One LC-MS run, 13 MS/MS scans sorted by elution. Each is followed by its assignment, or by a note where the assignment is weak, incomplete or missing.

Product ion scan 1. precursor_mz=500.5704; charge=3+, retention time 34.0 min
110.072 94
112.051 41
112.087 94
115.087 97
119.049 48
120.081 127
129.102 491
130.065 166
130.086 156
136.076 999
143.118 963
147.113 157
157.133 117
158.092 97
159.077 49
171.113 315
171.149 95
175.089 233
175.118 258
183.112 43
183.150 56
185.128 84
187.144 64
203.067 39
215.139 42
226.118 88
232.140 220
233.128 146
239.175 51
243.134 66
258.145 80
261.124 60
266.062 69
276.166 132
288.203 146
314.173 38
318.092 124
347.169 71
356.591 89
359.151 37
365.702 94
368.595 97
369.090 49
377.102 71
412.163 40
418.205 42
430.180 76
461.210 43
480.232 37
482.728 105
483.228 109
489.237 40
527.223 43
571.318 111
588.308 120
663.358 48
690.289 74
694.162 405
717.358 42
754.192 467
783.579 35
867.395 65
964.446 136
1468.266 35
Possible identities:
* AVCVYPYEHYQK - 65%
Peak labels:
immonium H 110.072
y1-H2O 129.102
y1-NH3 130.086
immonium Y 136.076
a2 143.118
y1 147.113
b2 171.113
y2-NH3 258.145
y7++ 482.728
y7++ iso1 483.228
int. PYEH 527.223
int. PYEHY 690.289
y6 867.395
y7 964.446

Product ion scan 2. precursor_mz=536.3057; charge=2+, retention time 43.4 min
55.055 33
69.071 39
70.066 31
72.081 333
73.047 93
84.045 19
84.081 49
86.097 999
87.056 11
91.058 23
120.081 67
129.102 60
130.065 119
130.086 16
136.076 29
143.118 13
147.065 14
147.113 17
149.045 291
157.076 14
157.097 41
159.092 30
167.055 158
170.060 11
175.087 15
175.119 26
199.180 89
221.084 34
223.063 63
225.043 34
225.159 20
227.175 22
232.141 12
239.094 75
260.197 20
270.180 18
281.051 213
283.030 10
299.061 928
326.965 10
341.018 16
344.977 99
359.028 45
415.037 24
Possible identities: unidentified

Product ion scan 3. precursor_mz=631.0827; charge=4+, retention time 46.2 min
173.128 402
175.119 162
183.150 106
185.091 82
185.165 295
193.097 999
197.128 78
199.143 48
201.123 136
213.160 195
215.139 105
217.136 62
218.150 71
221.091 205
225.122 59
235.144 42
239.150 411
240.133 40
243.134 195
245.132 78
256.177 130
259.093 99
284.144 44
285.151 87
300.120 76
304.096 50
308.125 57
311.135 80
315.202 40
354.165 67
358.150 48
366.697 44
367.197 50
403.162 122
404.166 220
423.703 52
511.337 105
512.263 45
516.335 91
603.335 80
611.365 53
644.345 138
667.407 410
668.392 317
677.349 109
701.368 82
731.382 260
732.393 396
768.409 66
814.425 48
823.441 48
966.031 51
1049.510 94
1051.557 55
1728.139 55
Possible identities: none found

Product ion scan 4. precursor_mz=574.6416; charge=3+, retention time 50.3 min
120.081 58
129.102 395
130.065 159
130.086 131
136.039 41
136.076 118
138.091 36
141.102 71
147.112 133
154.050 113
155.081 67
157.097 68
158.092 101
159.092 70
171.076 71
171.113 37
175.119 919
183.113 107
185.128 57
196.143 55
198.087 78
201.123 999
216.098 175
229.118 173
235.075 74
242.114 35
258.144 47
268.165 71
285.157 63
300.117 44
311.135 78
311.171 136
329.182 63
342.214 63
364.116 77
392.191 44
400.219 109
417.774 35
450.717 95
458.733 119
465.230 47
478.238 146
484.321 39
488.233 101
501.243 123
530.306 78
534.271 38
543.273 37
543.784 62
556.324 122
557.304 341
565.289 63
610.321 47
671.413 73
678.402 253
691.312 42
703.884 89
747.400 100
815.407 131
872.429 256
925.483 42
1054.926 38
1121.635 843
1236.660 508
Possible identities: no peptide assigned

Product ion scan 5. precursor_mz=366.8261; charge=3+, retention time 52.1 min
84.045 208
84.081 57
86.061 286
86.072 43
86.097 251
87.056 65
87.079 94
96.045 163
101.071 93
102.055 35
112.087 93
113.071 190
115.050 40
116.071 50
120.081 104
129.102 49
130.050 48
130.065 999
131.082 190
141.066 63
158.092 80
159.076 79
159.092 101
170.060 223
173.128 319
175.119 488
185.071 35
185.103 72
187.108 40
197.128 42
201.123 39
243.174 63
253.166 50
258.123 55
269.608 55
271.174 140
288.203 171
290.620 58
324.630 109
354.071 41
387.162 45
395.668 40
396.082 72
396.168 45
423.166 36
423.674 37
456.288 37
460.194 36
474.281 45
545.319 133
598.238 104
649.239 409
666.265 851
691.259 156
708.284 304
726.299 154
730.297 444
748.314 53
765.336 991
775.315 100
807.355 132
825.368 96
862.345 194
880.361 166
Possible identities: no reliable match

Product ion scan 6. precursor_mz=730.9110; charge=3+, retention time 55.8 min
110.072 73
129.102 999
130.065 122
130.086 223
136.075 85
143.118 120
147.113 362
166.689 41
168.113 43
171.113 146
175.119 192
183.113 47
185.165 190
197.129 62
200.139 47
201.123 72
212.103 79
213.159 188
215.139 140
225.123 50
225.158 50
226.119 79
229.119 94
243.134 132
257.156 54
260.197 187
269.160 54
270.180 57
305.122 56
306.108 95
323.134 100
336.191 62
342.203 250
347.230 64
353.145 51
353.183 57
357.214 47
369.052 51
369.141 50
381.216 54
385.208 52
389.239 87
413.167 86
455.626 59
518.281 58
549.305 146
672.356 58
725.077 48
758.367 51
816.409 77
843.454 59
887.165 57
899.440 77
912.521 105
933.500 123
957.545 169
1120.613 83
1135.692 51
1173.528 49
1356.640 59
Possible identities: none found

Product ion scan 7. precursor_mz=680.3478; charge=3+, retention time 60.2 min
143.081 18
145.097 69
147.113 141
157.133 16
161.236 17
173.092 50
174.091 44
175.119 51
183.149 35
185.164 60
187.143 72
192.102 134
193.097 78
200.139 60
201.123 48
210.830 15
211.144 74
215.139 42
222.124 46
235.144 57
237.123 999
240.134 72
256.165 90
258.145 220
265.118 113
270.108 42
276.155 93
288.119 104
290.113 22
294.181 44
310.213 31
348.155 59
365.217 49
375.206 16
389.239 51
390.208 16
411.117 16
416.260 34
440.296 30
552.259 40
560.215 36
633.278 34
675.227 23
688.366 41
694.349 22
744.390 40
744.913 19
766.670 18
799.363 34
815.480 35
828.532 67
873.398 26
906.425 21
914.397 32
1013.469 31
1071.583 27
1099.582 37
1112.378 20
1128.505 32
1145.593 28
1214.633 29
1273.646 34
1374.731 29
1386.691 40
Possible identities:
* TYTADLTNESDRVALIEK - 90%
Theoretical neutral mass: 2038.0219 Da; Protein match: Short chain dehydrogenase family protein (BG04_4321, A0A0B6ANC0)
Peak labels:
int. TA-CO 145.097
y1 147.113
int. TA 173.092
int. LT-CO 187.143
int. LT 215.139
a2 237.123
y2-H2O 258.145
b2 265.118
int. TAD-H2O 270.108
y2 276.155
int. TAD 288.119
b3-H2O 348.155
y3 389.239
int. RVAL 440.296
y7 828.532
y12 1374.731

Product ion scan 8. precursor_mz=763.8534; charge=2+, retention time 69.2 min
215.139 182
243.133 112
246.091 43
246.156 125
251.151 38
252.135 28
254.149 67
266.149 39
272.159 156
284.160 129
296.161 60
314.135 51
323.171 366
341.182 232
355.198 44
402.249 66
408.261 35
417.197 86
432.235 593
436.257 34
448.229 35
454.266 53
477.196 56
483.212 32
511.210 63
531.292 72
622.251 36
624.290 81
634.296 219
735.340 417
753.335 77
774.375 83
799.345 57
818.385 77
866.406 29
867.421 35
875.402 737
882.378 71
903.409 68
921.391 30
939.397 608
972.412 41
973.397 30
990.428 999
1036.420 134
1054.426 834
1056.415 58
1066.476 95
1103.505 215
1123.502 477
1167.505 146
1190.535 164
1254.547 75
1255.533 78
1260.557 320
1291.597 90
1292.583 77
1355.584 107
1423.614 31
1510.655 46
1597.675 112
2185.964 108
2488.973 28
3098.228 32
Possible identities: unidentified
Seems to contain ions of: AVTSIDGM(ox)TSDWAR (2+), giving y2 246.156, b3 272.159, y3 432.235, y5 634.296, y6 735.340, y7 882.378, y8 939.397, y9 1054.426, y10 1167.505, y11 1254.547, y12 1355.584

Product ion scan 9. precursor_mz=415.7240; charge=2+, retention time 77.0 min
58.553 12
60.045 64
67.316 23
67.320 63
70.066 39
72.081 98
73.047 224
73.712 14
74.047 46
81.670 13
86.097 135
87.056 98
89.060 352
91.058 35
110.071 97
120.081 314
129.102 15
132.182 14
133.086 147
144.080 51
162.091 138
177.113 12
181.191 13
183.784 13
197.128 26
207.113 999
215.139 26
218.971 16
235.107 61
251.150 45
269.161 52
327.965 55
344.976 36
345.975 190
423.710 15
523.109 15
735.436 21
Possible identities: no reliable match

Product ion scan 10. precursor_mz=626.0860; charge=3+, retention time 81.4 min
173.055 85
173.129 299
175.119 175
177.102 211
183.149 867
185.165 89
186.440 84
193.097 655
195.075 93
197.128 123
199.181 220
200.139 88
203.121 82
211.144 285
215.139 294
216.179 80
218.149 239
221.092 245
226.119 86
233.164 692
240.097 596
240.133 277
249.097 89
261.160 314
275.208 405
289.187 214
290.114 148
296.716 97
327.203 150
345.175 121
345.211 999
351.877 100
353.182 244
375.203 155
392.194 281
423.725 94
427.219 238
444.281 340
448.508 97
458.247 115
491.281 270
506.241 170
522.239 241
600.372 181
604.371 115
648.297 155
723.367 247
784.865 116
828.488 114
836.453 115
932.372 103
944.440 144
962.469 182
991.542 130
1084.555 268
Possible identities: no peptide assigned
Seems to contain ions of: FLYDIGVVPTK (2+), giving b2 261.160, y3 345.211, y4 444.281, y6 600.372, y8 828.488, y9 991.542

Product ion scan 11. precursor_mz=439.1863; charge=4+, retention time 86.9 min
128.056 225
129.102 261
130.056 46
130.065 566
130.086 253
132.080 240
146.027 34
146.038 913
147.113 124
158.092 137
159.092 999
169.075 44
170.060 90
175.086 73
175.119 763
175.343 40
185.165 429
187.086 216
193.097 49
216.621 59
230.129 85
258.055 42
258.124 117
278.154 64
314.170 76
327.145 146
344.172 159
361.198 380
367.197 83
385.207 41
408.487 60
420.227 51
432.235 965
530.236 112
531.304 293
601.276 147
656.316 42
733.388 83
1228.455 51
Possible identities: no reliable match

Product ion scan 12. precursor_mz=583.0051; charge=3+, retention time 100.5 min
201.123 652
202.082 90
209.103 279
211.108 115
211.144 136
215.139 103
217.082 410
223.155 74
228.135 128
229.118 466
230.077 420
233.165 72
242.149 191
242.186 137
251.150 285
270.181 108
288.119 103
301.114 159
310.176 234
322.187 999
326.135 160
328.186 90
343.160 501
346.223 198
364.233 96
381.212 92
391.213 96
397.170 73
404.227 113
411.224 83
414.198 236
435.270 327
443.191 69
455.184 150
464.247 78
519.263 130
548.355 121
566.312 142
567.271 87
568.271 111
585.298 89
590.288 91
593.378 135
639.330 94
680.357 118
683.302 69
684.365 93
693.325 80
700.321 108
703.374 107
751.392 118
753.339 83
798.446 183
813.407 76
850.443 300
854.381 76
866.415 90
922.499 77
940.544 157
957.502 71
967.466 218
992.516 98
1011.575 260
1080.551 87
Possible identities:
* LDLDEVVALSVPHLVK - 40%
Peak labels:
a2 201.123
b2-H2O 211.108
b2 229.118
b5-H2O 568.271
y5 593.378

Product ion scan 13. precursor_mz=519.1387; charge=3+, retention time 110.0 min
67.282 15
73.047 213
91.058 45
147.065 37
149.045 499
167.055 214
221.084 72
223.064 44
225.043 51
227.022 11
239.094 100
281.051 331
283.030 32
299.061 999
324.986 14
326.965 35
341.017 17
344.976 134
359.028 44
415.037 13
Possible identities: not identified

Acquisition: The material is from Priestia megaterium NBRC 15308 = ATCC 14581. The study examines the expression of two isoleucyl-tRNA synthetase genes (ileS1, constitutive; ileS2, stress-induced and conferring mupirocin resistance) in Priestia megaterium. Cells were grown under control conditions and with mupirocin, and their proteomes were analysed. Proteomic analysis of Priestia megaterium cells on a Q Exactive mass spectrometer. Sample conditions: strain: NBRC 15308 (ATCC 14581). Protein digestion was performed with trypsin. Instrument of acquisition: Q Exactive.